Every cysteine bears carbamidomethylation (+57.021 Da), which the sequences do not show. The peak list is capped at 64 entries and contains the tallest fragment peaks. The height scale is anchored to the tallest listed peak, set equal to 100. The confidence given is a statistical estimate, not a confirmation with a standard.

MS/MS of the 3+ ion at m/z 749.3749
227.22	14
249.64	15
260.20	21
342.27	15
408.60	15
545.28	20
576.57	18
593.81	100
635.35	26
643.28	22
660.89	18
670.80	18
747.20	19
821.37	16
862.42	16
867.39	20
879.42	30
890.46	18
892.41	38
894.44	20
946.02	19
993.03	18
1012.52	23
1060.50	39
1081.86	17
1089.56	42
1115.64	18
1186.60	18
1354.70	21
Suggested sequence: DKDPEHAVPAPPIEDYPLSR
Estimated confidence: high
Chemical formula: C100H152N26O33 | Theoretical neutral mass: 2245.1015 Da | Precursor error: +0.6 ppm | Explained intensity: 48% | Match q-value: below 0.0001 | Protein match: Major facilitator superfamily (MFS) profile domain-containing protein (CTHT_0053030, G0SDU5) | Position in protein: 30-49 | Taxon: Chaetomium thermophilum | Measured neutral mass: 2245.103 Da
Fragment ions: 545.28: y9++, 593.81: y10++, 635.35: y5, 879.42: y7, 892.41: b8, 1060.50: b10, 1089.56: y9, 1186.60: y10, 1354.70: y12

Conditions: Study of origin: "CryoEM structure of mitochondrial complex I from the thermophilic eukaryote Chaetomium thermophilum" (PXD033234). Derived from Thermochaetoides thermophila. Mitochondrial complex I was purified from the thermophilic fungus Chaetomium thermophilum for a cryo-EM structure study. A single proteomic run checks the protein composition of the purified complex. Sample details: material: purified mitochondrial complex I. Peptides were produced with trypsin as the protease. Instrument: Orbitrap Fusion Lumos (fragmentation by HCD).